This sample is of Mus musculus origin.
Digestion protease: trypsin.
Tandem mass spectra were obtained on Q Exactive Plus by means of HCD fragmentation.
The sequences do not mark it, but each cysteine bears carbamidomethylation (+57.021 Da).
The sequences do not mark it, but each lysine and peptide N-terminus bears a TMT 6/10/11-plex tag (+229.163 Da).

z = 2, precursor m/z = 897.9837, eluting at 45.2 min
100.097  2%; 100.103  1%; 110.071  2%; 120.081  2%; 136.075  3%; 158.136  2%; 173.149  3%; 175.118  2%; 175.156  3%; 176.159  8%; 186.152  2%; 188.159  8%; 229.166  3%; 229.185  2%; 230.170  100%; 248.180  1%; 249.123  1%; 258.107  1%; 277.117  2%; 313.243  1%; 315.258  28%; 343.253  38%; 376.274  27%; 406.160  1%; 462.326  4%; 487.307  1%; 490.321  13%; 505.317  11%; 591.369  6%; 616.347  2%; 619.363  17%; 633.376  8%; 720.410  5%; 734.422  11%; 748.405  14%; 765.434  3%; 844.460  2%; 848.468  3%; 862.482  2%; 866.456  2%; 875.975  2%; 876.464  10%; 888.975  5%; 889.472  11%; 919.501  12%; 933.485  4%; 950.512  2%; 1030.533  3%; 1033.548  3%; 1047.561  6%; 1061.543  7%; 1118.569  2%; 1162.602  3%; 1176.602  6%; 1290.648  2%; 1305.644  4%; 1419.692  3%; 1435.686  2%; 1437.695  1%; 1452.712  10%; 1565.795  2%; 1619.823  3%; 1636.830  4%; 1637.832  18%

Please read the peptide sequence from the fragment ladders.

Neutral mass 1793.953 Da (precursor m/z 897.9837, 2+).

From the C-terminus, the y series, with water plus one proton (19.018) as its origin:
y1 376.274: +357.256 = K(+229.16)
y2 505.317: +129.043 = E
y3 633.376: +128.059 = Q
y4 734.422: +101.046 = T
y5 862.482: +128.060 = Q
y6 919.501: +57.019 = G
y7 1047.561: +128.060 = Q
y8 1176.602: +129.041 = E
y9 1305.644: +129.042 = E
y10 1452.712: +147.068 = F
What is left from the last y ion to MH+: 342.25 = L/I with the terminal +229.16

We read the b series from the N-terminus, starting from a proton (1.007):
b1 343.253: +342.246 = L/I with the terminal +229.16
b2 490.321: +147.068 = F
b3 619.363: +129.042 = E
b4 748.405: +129.042 = E
b5 876.464: +128.059 = Q
b6 933.485: +57.021 = G
b7 1061.543: +128.058 = Q
b9 1290.648: +229.105 = a gap (could be Q + T, in either order)
b10 1419.692: +129.044 = E
MH+ - H2O - last b ion: 357.26 = K(+229.16)

Match = IFEEQGQTQEK, mass (calc.) = 1793.957 Da. The masses do not tell L from I, so that choice is not read from the ladders.

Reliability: 0.99
Explained peaks: 376.274 = y1 | 505.317 = y2 | 633.376 = y3 | 734.422 = y4 | 862.482 = y5 | 919.501 = y6 | 1047.561 = y7 | 1176.602 = y8 | 1305.644 = y9 | 1452.712 = y10 | 343.253 = b1 | 490.321 = b2 | 619.363 = b3 | 748.405 = b4 | 876.464 = b5 | 933.485 = b6 | 1061.543 = b7 | 1290.648 = b9 | 1419.692 = b10 | 487.307 = y2-H2O | 616.347 = y3-NH3 | 1030.533 = y7-NH3 | 1435.686 = y10-NH3 | 315.258 = a1 | 462.326 = a2 | 591.369 = a3 | 720.410 = a4 | 848.468 = a5 | 1033.548 = a7 | 888.975 = prec-H2O^2 | 889.472 = prec-NH3^2 | 249.123 = FE-CO internal | 258.107 = EQ internal | 277.117 = FE internal | 406.160 = FEE internal | 120.081 = immonium F | 230.170 = tag ion